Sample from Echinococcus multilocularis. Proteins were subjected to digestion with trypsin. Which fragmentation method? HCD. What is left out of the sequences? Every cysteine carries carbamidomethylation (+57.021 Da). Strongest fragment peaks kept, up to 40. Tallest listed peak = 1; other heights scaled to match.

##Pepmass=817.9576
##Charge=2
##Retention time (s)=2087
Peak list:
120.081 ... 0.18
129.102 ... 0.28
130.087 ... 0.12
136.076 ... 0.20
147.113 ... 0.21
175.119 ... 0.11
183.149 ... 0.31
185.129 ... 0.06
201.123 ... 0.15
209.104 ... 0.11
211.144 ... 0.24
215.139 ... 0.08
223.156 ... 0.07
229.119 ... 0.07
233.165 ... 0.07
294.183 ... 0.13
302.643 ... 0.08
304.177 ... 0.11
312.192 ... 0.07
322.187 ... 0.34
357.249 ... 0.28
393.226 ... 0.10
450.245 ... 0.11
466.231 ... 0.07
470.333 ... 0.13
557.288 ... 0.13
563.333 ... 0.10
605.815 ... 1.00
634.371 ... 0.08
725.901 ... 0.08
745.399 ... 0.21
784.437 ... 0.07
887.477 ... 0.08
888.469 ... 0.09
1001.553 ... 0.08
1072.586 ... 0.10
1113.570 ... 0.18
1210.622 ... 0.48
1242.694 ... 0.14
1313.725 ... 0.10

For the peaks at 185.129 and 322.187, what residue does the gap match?
The spacing of 137.058 matches histidine (H), whose residue mass is 137.059.

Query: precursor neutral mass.
By the relation M = (m/z − 1.00728) × 2, M is 1633.901 Da.

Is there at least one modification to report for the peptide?
None to report.

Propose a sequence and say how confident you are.
ALHAGLALSTDDLPIK (prob. 99%)

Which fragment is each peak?
129.10 -> y1-18 | 130.09 -> y1-17 | 147.11 -> y1 | 185.13 -> b2 | 304.18 -> b3-18 | 322.19 -> b3 | 357.25 -> y3 | 393.23 -> b4 | 450.25 -> b5 | 470.33 -> y4 | 563.33 -> b6 | 634.37 -> b7 | 725.90 -> y14^2 | 888.47 -> y8 | 1001.55 -> y9 | 1072.59 -> y10 | 1242.69 -> y12 | 1313.73 -> y13

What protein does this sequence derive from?
Eukaryotic translation initiation factor 2 subunit 1 (A0A068Y2X8), residues 209 to 224.

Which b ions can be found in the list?
b2, b3, b4, b5, b6 and b7.

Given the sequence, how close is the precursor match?
The calculated value is m/z 817.9592, and the resulting error is -2.0 ppm.

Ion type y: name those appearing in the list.
y1, y3, y4, y8, y9, y10, y12, y13 and y14.